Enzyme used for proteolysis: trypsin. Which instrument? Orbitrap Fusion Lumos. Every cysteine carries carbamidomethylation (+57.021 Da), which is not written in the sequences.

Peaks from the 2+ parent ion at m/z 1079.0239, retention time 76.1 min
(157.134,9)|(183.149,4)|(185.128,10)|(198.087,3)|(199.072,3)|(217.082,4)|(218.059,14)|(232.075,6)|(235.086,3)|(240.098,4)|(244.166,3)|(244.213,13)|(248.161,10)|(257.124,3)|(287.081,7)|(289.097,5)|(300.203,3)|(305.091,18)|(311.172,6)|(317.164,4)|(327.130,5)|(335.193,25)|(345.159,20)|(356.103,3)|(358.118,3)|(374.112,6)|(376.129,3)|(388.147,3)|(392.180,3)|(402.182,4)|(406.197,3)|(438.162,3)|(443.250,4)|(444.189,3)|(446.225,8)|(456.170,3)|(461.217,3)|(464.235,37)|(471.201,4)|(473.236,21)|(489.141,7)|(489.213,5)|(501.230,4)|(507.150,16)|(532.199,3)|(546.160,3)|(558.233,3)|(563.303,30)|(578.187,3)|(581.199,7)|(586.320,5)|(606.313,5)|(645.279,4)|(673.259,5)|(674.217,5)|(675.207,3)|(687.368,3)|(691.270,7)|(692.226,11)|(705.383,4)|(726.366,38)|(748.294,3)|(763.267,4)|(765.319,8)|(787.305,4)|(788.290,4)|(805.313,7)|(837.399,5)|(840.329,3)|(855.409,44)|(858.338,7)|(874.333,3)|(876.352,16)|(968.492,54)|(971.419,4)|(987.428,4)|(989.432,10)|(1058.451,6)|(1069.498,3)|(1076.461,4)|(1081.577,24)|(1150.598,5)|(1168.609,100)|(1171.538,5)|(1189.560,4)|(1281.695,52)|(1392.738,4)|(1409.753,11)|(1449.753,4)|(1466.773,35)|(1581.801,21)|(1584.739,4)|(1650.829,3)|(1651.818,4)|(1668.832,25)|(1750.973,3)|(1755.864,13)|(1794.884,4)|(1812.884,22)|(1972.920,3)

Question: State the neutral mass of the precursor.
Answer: 2156.033 Da, obtained as 2 × (m/z − 1.00728).

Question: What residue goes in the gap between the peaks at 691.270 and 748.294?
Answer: Gap: 57.024 | Match: glycine (G) | Residue mass: 57.021

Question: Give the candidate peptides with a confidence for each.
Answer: LACGSSDGQISIIEYVESTK [firm, 99%]

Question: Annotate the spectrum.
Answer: 157.134 a_2, 185.128 b_2, 199.072 int(ES-H2O), 217.082 int(ES), 218.059 int(CG), 232.075 int(AC), 248.161 y_2, 287.081 int(CGS-H2O), 289.097 int(ACG), 305.091 int(CGS), 317.164 a_3, 335.193 y_3, 345.159 b_3, 376.129 int(ACGS), 388.147 int(SDGQ), 392.180 int(EYV), 402.182 b_4, 406.197 int(IEY), 443.250 int(SIIE), 446.225 y_4-H2O, 461.217 a_5, 464.235 y_4, 471.201 b_5-H2O, 489.213 b_5, 558.233 b_6-H2O, 563.303 y_5, 673.259 b_7-H2O, 691.270 b_7, 705.383 y_12²⁺, 726.366 y_6, 748.294 b_8, 837.399 y_7-H2O, 855.409 y_7, 858.338 b_9-H2O, 876.352 b_9, 968.492 y_8, 971.419 b_10-H2O, 989.432 b_10, 1058.451 b_11-H2O, 1076.461 b_11, 1081.577 y_9, 1150.598 y_10-H2O, 1168.609 y_10, 1171.538 b_12-H2O, 1189.560 b_12, 1281.695 y_11, 1392.738 y_12-NH3, 1409.753 y_12, 1449.753 y_13-NH3, 1466.773 y_13, 1581.801 y_14, 1650.829 y_15-H2O, 1651.818 y_15-NH3, 1668.832 y_15, 1755.864 y_16, 1794.884 y_17-H2O, 1812.884 y_17, 1972.920 y_18

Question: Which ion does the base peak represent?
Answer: m/z 1168.609 = y_10; the last 10 residues (SIIEYVESTK), charge 1+.

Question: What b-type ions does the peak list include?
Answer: b2, b3, b4, b5, b7, b8, b9, b10, b11 and b12.

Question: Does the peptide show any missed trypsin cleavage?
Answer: No, none.